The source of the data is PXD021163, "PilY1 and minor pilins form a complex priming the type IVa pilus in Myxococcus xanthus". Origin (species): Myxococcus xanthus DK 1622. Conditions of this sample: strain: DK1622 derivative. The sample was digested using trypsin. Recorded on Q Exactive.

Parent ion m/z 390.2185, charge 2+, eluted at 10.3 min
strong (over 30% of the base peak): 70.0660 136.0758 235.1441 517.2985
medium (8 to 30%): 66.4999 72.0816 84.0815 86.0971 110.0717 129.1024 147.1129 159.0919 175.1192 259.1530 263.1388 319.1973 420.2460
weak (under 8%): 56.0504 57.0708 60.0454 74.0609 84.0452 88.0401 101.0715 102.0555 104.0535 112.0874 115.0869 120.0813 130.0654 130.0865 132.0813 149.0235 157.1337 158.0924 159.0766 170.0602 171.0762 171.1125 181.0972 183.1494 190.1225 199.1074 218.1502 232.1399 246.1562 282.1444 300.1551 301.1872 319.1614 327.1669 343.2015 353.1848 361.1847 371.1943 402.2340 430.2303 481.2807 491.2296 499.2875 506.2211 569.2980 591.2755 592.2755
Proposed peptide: YVPTTAK
Reliability: high, 99%
Monoisotopic mass: 778.4225 Da
Mass error: -0.1 ppm
Matched intensity: 72%
Backbone bonds with an ion: 5 of 6
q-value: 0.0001
Neutral mass: 778.422 Da
Peaks accounted for: 136.08 imm. Y, 235.14 a2+, 517.30 y5+, 70.07 imm. P, 72.08 imm. V, 259.15 y5++, 129.10 y1-H2O+, 319.20 y3+, 147.11 y1+, 263.14 b2+, 84.08 imm. K-NH3, 420.25 y4+, 282.14 PTT-H2O internal, 218.15 y2+, 199.11 PT internal, 300.16 PTT internal, 499.29 y5-H2O+, 371.19 PTTA internal, 74.06 imm. T, 171.11 PT-CO internal, 130.09 y1-NH3+, 301.19 y3-H2O+, 181.10 PT-H2O internal, 402.23 y4-H2O+